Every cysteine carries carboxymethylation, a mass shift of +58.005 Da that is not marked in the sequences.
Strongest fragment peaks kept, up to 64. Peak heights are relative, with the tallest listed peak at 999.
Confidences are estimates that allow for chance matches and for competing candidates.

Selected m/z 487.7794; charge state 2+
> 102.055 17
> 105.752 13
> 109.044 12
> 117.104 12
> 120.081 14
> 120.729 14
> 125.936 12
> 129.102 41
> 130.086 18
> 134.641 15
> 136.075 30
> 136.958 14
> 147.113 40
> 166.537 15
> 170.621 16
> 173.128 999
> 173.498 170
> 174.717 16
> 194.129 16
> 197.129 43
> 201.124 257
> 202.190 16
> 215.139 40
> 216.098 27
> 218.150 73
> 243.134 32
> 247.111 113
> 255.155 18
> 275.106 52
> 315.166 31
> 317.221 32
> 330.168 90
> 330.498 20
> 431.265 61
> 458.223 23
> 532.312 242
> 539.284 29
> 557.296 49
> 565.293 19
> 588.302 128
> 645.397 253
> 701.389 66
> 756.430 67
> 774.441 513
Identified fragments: {"y(1) +K": 147.113, "y(2) +A": 218.150, "y(3) +V": 317.221, "y(4) +N": 431.265, "y(5) +T": 532.312, "y(6) +I": 645.397, "y(7) +E": 774.441, "b(2) +SL": 201.124, "b(3) +E": 330.168, "y(1)-H2O": 129.102, "y(1)-NH3": 130.086, "y(7)-H2O": 756.430, "a(2)": 173.128, "IT-H2O internal": 197.129, "IT internal": 215.139, "TN internal": 216.098, "LE internal": 243.134, "TNV internal": 315.166, "immonium E": 102.055}
Proposed peptides:
- SLEITNVAK (very high, 99%)
Modified residues: none
Formula: C42H75N11O15
Precursor mass error: -0.2 ppm
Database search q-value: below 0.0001
Observed mass: 973.544 Da
Order not shown by the fragments: S1-L2

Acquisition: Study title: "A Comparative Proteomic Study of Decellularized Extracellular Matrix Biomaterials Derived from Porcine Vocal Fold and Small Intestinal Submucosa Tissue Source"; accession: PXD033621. The material is from Sus scrofa. Experimental condition: material: vocal fold; treatment: native (not decellularized). Digestion of the proteins employed trypsin. Mass spectrometer: Orbitrap Fusion.